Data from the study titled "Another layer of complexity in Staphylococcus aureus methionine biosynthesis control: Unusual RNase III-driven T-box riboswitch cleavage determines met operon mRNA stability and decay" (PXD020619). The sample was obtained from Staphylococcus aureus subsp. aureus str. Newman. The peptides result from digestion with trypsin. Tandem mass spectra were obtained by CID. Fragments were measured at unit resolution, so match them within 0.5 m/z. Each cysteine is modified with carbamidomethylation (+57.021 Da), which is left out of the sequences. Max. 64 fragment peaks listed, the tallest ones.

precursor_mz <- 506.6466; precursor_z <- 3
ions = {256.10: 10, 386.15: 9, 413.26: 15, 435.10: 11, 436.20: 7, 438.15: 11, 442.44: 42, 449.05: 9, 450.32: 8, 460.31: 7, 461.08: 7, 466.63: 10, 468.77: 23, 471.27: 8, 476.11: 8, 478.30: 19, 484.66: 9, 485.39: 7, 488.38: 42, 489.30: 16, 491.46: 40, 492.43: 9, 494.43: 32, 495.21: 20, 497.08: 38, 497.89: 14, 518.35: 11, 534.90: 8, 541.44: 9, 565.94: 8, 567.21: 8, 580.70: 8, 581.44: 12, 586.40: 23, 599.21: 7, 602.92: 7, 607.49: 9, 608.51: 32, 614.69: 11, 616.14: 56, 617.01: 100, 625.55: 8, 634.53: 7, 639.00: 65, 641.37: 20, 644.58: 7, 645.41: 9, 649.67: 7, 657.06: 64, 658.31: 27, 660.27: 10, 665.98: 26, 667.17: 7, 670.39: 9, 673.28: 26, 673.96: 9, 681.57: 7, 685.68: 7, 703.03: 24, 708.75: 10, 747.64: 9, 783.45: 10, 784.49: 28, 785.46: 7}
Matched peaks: {"442.44": "y4", "586.40": "y6", "478.30": "y10++", "534.90": "y11++", "450.32": "b4", "634.53": "b6", "747.64": "b7", "617.01": "b13-H2O++"}
Candidate sequences:
* SK[+8.0142]LILAINAGSSSLK[+8.0142], secure
Modified residues: a heavy SILAC label on K2 and a heavy SILAC label on K15
Molecular formula: C54[13C]12H120N14[15N]4O21
Theoretical neutral mass: 1516.9159 Da
Cleavages seen: 6 of 14
Source protein: Acetate kinase (ackA, A6QHP5)
Residues: 2-16
Neutral mass: 1516.918 Da
Order not fixed by the main ion series: S1-I4, N8-A9, G10-S11, S12-K15